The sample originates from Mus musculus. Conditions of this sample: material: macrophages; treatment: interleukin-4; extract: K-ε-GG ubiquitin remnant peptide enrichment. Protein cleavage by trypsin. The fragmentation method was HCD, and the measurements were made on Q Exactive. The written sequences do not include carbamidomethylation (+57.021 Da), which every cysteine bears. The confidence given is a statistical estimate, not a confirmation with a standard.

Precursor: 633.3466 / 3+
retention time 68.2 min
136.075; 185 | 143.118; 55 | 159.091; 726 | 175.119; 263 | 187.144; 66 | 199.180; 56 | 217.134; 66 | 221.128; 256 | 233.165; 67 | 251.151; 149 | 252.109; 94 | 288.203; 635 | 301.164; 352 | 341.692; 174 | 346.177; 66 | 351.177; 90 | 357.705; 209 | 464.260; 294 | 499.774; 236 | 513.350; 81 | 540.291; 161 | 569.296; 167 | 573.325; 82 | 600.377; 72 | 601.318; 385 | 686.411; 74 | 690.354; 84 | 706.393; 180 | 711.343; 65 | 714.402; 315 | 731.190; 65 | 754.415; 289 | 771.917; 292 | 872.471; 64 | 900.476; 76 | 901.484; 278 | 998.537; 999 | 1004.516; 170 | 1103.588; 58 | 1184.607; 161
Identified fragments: 998.537 (y8), 159.091 (Imm-W), 288.203 (y2), 601.318 (b5), 301.164 (b5 2+), 714.402 (b6), 464.260 (b4), 754.415 (y6), 901.484 (y7), 175.119 (y1), 499.774 (y8 2+), 357.705 (b6 2+), 540.291 (y4), 1184.607 (y9), 251.151 (internal LH), 252.109 (b2), 351.177 (b3), 573.325 (a5), 900.476 (b7), 686.411 (a6), 346.177 (internal PFT), 711.343 (internal PFTIHD), 872.471 (y14-NH3 2+)
Suggested sequence: HNVLHLWPFTIHDLR
Chance of being right: 0.99
Modified residues: none | Calculated mass: 1897.0111 Da | Intensity explained: 74% | Bonds covered: 11 of 14 | Organism: Mus musculus | Measured neutral mass: 1897.018 Da | Stretches of unproven order: H1-N2, T10-I11, H12-D13